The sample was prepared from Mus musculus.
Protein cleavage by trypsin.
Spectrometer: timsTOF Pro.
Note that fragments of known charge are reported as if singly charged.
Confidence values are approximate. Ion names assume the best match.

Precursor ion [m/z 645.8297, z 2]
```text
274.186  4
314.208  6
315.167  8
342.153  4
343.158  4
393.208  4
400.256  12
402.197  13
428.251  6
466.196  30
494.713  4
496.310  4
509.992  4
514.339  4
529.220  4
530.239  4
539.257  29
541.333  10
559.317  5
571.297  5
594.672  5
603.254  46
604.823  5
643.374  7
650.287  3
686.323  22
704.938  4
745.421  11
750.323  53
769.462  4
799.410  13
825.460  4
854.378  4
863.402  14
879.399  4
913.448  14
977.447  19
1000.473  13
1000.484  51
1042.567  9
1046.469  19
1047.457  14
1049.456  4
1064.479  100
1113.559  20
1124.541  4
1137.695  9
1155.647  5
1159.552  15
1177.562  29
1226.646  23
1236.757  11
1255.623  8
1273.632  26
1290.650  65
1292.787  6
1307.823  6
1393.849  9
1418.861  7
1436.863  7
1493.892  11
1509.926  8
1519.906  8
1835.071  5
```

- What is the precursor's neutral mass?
  Subtract 1.00728 from the m/z and multiply the result by 2: 1289.645 Da.

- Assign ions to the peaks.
  466.196 → y4
603.254 → y5
750.323 → y6
863.402 → y7
977.447 → y8
1064.479 → y9
1177.562 → y10
314.208 → b3
428.251 → b4
541.333 → b5
825.460 → b7
402.197 → y4-CH4SO
539.257 → y5-CH4SO
686.323 → y6-CH4SO
799.410 → y7-CH4SO
913.448 → y8-CH4SO
1000.484 → y9-CH4SO
1046.469 → y9-H2O
1047.457 → y9-NH3
1113.559 → y10-CH4SO
1159.552 → y10-H2O
400.256 → a4
1290.650 → precursor
315.167 → internal LSN
342.153 → internal FHG

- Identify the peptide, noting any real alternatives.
  LLSNLFHGM(+15.99)DK
Confidence in the match: confident

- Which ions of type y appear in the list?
  y4, y5, y6, y7, y8, y9 and y10.

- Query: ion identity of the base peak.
  The m/z 1064.479 peak is y9, meaning the last 9 residues (SNLFHGMDK), charge 1+.

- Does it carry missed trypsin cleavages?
  Count: 0.